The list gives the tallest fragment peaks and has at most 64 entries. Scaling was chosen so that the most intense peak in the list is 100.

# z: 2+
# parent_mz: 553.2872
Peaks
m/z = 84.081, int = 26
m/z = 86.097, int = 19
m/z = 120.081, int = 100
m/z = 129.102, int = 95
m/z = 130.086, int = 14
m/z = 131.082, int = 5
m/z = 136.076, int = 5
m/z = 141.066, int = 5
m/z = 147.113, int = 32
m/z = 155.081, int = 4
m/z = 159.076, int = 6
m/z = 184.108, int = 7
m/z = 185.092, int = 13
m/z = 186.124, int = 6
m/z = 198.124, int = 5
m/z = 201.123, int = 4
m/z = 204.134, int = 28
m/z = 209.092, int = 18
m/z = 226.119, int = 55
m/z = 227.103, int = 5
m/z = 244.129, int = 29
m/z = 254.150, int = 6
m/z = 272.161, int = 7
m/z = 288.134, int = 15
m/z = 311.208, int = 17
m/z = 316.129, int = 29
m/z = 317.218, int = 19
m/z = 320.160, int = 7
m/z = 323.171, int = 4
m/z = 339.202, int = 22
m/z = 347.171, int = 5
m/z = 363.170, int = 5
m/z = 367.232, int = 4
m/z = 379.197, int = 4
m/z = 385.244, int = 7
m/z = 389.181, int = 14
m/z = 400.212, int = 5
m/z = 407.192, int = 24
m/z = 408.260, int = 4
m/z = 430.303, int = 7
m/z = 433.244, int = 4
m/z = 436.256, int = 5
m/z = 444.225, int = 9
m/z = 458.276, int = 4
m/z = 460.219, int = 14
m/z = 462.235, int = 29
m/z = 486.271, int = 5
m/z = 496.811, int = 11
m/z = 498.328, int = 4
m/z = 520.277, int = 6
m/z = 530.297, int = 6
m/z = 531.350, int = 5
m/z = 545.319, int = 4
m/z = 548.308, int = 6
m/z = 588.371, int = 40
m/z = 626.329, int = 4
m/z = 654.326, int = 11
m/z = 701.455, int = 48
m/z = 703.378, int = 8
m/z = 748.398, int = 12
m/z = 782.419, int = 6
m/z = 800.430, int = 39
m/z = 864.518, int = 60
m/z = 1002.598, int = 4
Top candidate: GTFPGAIPW(+31.99)K
Confidence in the match: 0.90
Molecular formula: C53H76N12O14
Theoretical neutral mass: 1104.5604 Da
Precursor mass error: -0.5 ppm
Explained intensity: 50%
Bond coverage: 6 of 9
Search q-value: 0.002
Protein: YNCE-like beta-propeller domain-containing protein (NCAV_0415, A0A2K5APS5)
Taxon: Candidatus Nitrosocaldus
Observed mass: 1104.560 Da
Marked peaks:
120.08	F immonium
129.10	y1-H2O
226.12	internal-PGA
800.43	y7
147.11	y1
462.24	y3
84.08	K-NH3 immonium
339.20	internal-PGAI
86.10	L/I immonium
288.13	b3-H2O
460.22	b5
130.09	y1-NH3
654.33	internal-PGAIPW(+31.99)
444.23	y3-H2O
703.38	y6
159.08	b2
141.07	b2-H2O
436.26	internal-PGAIP
347.17	y2-H2O
131.08	a2
626.33	b7-H2O

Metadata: Sample: Candidatus Nitrosocaldus cavascurensis. Peptides were generated by digestion with trypsin. The peptides were measured on Q Exactive HF. Charge deconvolution was applied to those fragments whose charge was readable.